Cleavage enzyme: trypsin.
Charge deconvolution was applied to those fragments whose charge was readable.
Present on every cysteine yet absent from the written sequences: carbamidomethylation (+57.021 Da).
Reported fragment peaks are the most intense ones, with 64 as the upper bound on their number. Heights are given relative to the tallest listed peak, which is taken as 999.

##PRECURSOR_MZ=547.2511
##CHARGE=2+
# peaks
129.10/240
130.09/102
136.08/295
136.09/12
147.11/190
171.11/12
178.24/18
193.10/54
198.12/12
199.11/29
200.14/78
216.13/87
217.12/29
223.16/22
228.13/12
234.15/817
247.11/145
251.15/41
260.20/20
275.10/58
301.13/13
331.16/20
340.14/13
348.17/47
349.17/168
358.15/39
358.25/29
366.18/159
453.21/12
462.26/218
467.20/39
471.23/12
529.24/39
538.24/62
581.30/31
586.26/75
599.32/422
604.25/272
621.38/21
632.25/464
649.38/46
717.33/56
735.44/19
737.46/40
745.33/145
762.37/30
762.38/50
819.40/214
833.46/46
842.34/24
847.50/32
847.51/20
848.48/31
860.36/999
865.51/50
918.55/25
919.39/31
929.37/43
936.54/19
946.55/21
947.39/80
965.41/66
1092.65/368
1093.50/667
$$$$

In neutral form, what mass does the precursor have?
1092.488 Da, which is the difference m/z − 1.00728 multiplied by 2.

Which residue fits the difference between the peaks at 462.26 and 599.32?
The observed gap, 137.06, agrees with the residue mass of histidine (H), 137.06.

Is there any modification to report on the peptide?
Yes, this peptide carries cyclisation to pyroglutamate on the N-terminus.

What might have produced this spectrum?
#1 [Gln->pyro-Glu]-QYGYHLDSK, probability 99%

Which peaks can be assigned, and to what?
129.10 = y1-H2O, 130.09 = y1-NH3, 136.08 = Imm-Y, 147.11 = y1, 216.13 = y2-H2O, 217.12 = y2-NH3, 223.16 = int(HL-CO), 234.15 = y2, 247.11 = a2, 251.15 = int(HL), 275.10 = b2, 301.13 = int(YH), 331.16 = y3-H2O, 349.17 = y3, 358.15 = int(GYH), 366.18 = int(HLD), 453.21 = int(HLDS), 462.26 = y4, 529.24 = int(YHLD), 581.30 = y5-H2O, 599.32 = y5, 604.25 = a5, 632.25 = b5, 717.33 = a6, 745.33 = b6, 762.38 = y6, 819.40 = y7, 842.34 = b7-H2O, 860.36 = b7, 919.39 = a8, 929.37 = b8-H2O, 947.39 = b8, 1093.50 = precursor